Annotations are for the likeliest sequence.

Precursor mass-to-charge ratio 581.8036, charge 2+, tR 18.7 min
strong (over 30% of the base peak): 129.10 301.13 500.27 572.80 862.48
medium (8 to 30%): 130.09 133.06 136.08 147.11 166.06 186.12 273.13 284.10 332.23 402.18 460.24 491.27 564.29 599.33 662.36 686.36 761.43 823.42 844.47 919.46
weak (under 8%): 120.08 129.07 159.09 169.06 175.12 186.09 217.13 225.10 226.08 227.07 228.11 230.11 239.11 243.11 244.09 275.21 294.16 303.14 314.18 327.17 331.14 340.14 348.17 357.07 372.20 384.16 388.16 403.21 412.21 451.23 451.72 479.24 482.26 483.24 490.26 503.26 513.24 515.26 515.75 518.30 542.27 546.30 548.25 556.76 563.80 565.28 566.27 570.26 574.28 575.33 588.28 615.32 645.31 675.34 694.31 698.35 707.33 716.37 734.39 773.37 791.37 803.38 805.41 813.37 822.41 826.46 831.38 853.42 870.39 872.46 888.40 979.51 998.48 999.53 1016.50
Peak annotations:
mz,ion
301.13,b2
862.48,y8
129.10,y1-H2O
500.27,y9++
572.80,precursor-H2O++
491.27,y9-H2O++
273.13,a2
761.43,y7
662.36,y6
147.11,y1
186.12,GK internal
402.18,b3
844.47,y8-H2O
136.08,imm(Y)
130.09,y1-NH3
332.23,y3
239.11,HT internal
575.33,y5
384.16,b3-H2O
275.21,y2
870.39,b8-H2O
570.26,b5-H2O
888.40,b8
999.53,y9
813.37,b7-H2O
483.24,b4-H2O
1016.50,b9
159.09,imm(W)
388.16,SGWG internal
518.30,y4
588.28,b5
998.48,b9-H2O
803.38,a7
331.14,SGW internal
831.38,b7
Rank 1: YHTVSGWGKK
Certainty: secure
Chemical formula: C54H79N15O14 | Explained intensity: 63% | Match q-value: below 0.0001
Likely also present: DQPFENREK, 2+, precursor 581.78. Ions: b2 244.09, y4 546.30, y5 675.34, y6 822.41, y7 919.46

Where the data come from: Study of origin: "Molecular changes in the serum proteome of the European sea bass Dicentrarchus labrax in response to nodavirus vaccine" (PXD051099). The biological material was derived from Dicentrarchus labrax. Sample details: material: blood serum. The protease used was trypsin. Acquisition instrument: Orbitrap Exploris 480.